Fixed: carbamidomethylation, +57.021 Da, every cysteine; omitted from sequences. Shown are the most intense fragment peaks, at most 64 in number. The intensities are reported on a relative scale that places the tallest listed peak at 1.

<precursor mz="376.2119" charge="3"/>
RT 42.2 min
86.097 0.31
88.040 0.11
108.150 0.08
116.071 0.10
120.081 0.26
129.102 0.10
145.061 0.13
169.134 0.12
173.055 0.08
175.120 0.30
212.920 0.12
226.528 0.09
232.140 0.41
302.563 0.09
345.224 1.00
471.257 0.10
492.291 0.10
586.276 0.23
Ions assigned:
mz,ion
345.224,y3
232.140,y2
86.097,L/I immonium
175.120,y1
88.040,a1
471.257,b4
Suggested sequence: DNKLDPVIGR 99%
Modifications: none
Formula: C48H83N15O16
Monoisotopic mass: 1125.6142 Da
Mass error: -0.3 ppm
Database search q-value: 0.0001

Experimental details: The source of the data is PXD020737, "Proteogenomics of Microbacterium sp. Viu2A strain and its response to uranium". The material is from Microbacterium sp. Recorded for this sample: strain: Viu2A. Proteins were subjected to digestion with trypsin. The peptides were measured on Q Exactive HF.